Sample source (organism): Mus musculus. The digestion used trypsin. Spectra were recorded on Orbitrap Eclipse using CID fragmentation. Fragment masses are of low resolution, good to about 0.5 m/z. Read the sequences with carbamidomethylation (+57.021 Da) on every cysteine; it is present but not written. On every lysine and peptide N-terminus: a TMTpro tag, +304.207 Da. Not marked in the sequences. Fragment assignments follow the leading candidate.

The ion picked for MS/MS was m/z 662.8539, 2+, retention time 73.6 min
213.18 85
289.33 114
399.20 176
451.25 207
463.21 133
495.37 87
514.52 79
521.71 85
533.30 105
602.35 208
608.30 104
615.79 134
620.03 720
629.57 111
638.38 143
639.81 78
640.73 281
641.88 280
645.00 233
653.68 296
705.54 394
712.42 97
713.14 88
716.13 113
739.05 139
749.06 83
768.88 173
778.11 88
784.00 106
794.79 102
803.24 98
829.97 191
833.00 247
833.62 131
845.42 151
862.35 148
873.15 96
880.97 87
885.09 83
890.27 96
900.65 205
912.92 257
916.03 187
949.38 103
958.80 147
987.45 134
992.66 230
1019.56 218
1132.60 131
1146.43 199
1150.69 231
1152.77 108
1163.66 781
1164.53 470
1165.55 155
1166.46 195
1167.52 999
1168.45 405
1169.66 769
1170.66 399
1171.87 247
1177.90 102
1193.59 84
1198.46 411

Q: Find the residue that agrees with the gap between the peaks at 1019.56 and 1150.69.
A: Observed 131.13, residue mass 131.04, matched to methionine (M).

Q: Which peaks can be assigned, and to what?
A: y4 at 620.03, y6 +LE at 862.35, b2 +GT at 463.21, b4 +LE at 705.54, b5 +Q at 833.62, b6 +W at 1019.56, b7 +M at 1150.69, y6-NH3 at 845.42, b7-H2O at 1132.60

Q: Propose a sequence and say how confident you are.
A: GTLEQWMR (high, 99%)

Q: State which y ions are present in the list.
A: y4 and y6.